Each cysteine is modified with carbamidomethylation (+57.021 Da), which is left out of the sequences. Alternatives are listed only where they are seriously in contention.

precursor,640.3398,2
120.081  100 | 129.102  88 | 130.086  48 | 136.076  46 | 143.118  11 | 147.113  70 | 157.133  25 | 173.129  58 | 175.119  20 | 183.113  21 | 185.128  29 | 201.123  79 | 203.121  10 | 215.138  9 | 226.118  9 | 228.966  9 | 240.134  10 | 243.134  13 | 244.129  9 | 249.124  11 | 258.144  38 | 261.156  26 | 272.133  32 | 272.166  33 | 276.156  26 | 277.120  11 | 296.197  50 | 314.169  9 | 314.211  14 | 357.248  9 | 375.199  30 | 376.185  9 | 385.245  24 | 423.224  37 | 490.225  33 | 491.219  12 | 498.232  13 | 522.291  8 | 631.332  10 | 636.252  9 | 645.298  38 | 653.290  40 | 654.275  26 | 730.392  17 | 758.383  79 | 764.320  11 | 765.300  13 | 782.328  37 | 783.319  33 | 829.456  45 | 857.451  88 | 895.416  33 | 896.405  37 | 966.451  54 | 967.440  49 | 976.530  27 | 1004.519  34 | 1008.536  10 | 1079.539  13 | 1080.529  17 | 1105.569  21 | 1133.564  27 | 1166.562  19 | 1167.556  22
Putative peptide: RDPEFLVFEK (firm, 99%)
Monoisotopic mass: 1278.6608 Da | Matched intensity: 46% | Cleavages seen: 7 of 9
Assigned peaks: 120.081 = F immonium, 129.102 = y1-H2O, 857.451 = b7, 758.383 = b6, 147.113 = y1, 130.086 = y1-NH3, 829.456 = a7, 258.144 = y2-H2O, 645.298 = b5, 423.224 = y3, 1004.519 = b8, 272.133 = b2, 1133.564 = b9, 976.530 = a8, 276.156 = y2, 1105.569 = a9, 730.392 = a6, 498.232 = b4, 1008.536 = y8, 631.332 = p-H2O²⁺, 376.185 = internal VFE, 522.291 = y4

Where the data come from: Experimental condition: organism: Metallosphaera javensis and Candidatus Micrarchaeota ARM-1; material: whole cells; treatment: co-culture with symbiont ARM-1. Digested with trypsin. Run on Orbitrap Exploris 480, fragmented with HCD.